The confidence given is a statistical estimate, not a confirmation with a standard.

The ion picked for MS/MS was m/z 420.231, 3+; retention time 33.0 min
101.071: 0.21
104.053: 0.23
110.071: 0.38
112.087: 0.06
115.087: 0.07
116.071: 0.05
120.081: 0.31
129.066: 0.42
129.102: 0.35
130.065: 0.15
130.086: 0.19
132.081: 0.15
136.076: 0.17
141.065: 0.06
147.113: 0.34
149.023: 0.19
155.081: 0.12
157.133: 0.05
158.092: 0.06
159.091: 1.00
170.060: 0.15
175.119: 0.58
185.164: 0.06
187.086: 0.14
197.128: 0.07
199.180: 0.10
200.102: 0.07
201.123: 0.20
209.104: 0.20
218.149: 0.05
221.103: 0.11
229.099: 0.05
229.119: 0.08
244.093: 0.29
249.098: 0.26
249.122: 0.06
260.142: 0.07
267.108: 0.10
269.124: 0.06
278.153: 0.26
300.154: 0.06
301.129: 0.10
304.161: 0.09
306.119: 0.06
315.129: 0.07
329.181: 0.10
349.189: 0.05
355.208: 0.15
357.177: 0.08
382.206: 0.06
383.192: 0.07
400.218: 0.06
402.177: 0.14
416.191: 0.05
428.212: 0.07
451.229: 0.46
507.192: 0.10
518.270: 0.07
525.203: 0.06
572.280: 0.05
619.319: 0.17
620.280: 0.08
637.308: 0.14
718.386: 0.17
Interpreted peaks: [(147.11, "y1+"), (218.15, "y2+"), (355.21, "y3+"), (518.27, "y4+"), (619.32, "y5+"), (718.39, "y6+"), (129.07, "b2+"), (200.10, "b3+"), (315.13, "b4+"), (428.21, "b5+"), (129.10, "y1-H2O+"), (130.09, "y1-NH3+"), (201.12, "y2-NH3+"), (101.07, "a2+"), (400.22, "a5+"), (244.09, "internal-GAD"), (300.15, "internal-ADL"), (357.18, "internal-GADL"), (402.18, "internal-TYH"), (110.07, "Imm-H"), (136.08, "Imm-Y")]
Top hit: AGADLIVTYHAK
Conf.: 99%
PTMs: none | Formula: C57H91N15O17 | Calculated monoisotopic mass: 1257.6717 Da | Intensity explained: 37% | Bonds covered: 10 of 11 | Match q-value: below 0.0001 | Protein match: Delta-aminolevulinic acid dehydratase (BG04_1673, A0A0B6A772) | Position in protein: 306-317 | Organism: Priestia megaterium | Neutral mass: 1257.671 Da

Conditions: This one is from Priestia megaterium NBRC 15308 = ATCC 14581. The study examines the expression of two isoleucyl-tRNA synthetase genes (ileS1, constitutive; ileS2, stress-induced and conferring mupirocin resistance) in Priestia megaterium. Cells were grown under control conditions and with mupirocin, and their proteomes were analysed. Sample details: strain: NBRC 15308 (ATCC 14581). Cleaved with trypsin. The experiment used Q Exactive as its mass spectrometer.